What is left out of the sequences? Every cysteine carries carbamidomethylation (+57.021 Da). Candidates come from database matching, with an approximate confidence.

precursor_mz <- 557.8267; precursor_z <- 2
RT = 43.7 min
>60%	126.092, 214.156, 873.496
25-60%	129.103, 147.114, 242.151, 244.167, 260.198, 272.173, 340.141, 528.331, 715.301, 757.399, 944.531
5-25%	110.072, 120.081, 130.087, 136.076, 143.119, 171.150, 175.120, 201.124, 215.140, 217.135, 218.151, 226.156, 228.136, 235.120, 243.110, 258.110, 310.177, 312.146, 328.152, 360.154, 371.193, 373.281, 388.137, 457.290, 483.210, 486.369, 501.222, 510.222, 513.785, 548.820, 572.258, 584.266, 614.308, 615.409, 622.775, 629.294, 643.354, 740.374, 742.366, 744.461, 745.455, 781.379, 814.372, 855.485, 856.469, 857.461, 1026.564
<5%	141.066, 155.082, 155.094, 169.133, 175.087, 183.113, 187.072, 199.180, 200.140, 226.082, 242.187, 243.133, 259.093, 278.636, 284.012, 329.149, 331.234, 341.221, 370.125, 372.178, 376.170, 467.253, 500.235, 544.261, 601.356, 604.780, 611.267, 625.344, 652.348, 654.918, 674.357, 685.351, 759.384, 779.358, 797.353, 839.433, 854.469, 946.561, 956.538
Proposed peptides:
  (+42.01)-KAEEELLLK	80%
  K(+42.01)AEEELLLK	15%
Localization is not certain.
From protein: MAP7 domain-containing protein 2 (MAP7D2, Q96T17)
Residues: 483-491
Species: Homo sapiens
Precursor neutral mass: 1113.639 Da
Fragment ions, assuming the first:
ion	m/z
y1	147.114
y2	260.198
y3	373.281
y4	486.369
y5	615.409
y6	744.461
y7	873.496
y8	944.531
b2	242.151
b3	371.193
b4	500.235
b6	742.366
y1-H2O	129.103
y1-NH3	130.087
y2-H2O	242.187
y7-H2O	855.485
y7-NH3	856.469
b4-NH3	483.210
b5-H2O	611.267
a1	143.119
a2	214.156
precursor-H2O^2	548.820
internal-EEE-H2O	370.125
internal-EEL	372.178
internal-EEE	388.137
internal-EEEL	501.222

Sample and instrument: Taxonomy: Homo sapiens. The digestion used trypsin. Method used for fragmentation: HCD.